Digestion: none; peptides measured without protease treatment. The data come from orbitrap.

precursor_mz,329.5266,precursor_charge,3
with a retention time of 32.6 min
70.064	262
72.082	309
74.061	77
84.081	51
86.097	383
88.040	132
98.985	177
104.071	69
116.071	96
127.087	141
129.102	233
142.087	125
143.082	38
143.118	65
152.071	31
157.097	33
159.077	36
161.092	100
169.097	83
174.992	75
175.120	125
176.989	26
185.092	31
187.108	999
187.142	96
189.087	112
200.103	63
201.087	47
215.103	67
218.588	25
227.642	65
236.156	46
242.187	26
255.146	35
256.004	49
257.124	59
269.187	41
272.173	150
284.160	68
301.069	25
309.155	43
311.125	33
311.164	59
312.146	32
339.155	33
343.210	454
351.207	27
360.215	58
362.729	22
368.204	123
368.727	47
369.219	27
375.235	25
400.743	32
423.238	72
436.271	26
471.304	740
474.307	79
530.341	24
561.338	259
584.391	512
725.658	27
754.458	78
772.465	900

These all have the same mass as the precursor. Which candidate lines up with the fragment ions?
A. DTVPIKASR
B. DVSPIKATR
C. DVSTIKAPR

The answer is C, DVSTIKAPR.

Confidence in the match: 0.99
Peak identities:
mz,ion
175.120,y1
272.173,y2
343.210,y3
471.304,y4
236.156,y4^2+
584.391,y5
772.465,y7
436.271,y8^2+
215.103,b2
255.146,y2-17
227.642,y4-17^2+
754.458,y7-18
88.040,a1
187.108,a2
161.092,ST-28 internal
169.097,AP internal
189.087,ST internal
242.187,IK internal
70.064,Imm-P
72.082,Imm-V
74.061,Imm-T
84.081,Imm-K-17
86.097,Imm-L/I